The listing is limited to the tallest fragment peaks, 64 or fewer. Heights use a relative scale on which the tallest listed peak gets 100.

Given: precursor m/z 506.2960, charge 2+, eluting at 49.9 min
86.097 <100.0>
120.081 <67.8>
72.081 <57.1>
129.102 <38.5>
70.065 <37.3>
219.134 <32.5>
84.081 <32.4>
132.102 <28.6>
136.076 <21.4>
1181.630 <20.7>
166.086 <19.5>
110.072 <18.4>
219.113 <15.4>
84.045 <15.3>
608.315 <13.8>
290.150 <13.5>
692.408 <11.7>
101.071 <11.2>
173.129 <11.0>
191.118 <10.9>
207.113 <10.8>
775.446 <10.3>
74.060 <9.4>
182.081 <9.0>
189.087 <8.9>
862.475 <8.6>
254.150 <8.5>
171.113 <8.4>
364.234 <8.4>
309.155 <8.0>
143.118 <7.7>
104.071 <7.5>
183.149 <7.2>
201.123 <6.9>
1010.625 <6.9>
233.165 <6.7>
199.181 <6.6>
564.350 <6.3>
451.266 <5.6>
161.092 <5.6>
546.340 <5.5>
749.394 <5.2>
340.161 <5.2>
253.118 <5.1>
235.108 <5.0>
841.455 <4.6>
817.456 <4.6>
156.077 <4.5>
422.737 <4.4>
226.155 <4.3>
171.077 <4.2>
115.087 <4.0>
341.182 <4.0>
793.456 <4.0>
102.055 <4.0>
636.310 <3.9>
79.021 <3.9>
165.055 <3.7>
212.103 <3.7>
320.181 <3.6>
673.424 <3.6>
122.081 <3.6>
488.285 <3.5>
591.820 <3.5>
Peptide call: SHLQLLTSI
Estimated confidence: 35%
Runners-up: GLTHLSLASL, probability 10%
Marked peaks (first sequence): imm. L/I 86.097 | y2 219.134 | y1 132.102 | imm. H 110.072 | imm. Q-NH3 84.045 | b6 692.408 | imm. Q 101.071 | b7-H2O 775.446 | imm. T 74.060 | b8-H2O 862.475 | y2-H2O 201.123 | b7 793.456 | y3 320.181

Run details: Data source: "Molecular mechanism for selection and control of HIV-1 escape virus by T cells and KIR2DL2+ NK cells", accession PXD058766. Organisms in this study: Homo sapiens and Human immunodeficiency virus 1. Experimental condition: strain: CD4.221-C*12:02; material: B lymphoblastoid cells; treatment: HIV-1 NL4-3 PolV472A infection; genotype: virus Pol V472A mutant; time: 3 days post infection; extract: HLA class I peptides (W6/32 immunoprecipitation); fraction: even fraction pool. Enzyme: none (no digestion step). MS used: Q Exactive HF.